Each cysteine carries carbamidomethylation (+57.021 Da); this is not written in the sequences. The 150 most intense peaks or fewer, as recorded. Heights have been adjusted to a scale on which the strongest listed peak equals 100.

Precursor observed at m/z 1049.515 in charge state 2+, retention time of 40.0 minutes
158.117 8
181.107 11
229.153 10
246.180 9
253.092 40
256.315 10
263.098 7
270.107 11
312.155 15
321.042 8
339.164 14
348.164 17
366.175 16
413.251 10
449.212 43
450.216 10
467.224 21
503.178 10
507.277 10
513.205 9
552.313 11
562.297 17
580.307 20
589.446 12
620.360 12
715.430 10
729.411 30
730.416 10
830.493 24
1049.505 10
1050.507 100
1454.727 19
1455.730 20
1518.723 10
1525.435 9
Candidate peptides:
#1 HDLTLPEM(+15.99)EVSDIENIVK 90%
PTMs: oxidation on M8; Molecular formula: C90H148N22O33S; Calculated monoisotopic mass: 2097.0300 Da; Matched intensity: 47%; From protein: Galactose-1-phosphate uridylyltransferase (Fjoh_1113, A5FKW9); Protein's organism: Flavobacterium johnsoniae; Order not fixed by the main ion series: H1-D2, P6-D12, I13-I16, V17-K18
Assignments:
229.153 → y2-NH3
246.180 → y2
253.092 → b2
348.164 → b3-H2O
366.175 → b3
449.212 → b4-H2O
450.216 → b4-H2O M+1
467.224 → b4
503.178 → internal PEM(+15.99)E
552.313 → a5
562.297 → b5-H2O
580.307 → b5
715.430 → y6
1454.727 → y13-CH4SO
1455.730 → y13-CH4SO M+1
1518.723 → y13

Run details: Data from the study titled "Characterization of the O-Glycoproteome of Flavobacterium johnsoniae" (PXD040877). Species: Flavobacterium johnsoniae UW101. Sample conditions: strain: UW101; material: soluble fraction; extract: SDS-PAGE gel bands, trypsin digest. Proteins were subjected to digestion with trypsin. Which instrument? Orbitrap Fusion Lumos.